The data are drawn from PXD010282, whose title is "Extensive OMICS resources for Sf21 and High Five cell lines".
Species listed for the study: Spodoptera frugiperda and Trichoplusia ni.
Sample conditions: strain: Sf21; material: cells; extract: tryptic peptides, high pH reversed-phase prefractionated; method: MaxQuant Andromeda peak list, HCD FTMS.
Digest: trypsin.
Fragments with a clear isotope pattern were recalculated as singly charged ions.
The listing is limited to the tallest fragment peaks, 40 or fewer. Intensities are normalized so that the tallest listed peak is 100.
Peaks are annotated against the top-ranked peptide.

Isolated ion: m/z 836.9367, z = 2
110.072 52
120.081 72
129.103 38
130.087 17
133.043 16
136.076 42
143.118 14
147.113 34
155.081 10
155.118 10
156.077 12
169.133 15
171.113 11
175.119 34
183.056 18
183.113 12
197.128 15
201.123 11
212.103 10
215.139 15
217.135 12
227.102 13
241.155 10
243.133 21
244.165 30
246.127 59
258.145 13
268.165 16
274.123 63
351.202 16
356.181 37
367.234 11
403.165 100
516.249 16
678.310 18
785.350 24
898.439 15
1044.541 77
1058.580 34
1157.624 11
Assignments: 147.113 = y1 +K; 678.310 = y5; 1044.541 = y9; 1157.624 = y10 +L; 274.123 = b2 +C(+57.02)L; 403.165 = b3 +E; 516.249 = b4 +I; 129.103 = y1-H2O; 130.087 = y1-NH3; 133.043 = a1; 246.127 = a2; 268.165 = int. LPG; 367.234 = int. PGLV
Match: C(+57.02)LEILPGLVC(+57.02)EEIK, probability 90%
PTMs: carbamidomethylation on C1 and carbamidomethylation on C10 | Calculated mass: 1671.8576 Da | Precursor error: +0.8 ppm | Bonds covered: 6 of 13 | Protein's organism: Spodoptera frugiperda | Neutral mass: 1671.859 Da | Order taken from the database: C1-L2, P6-V9, C10-I13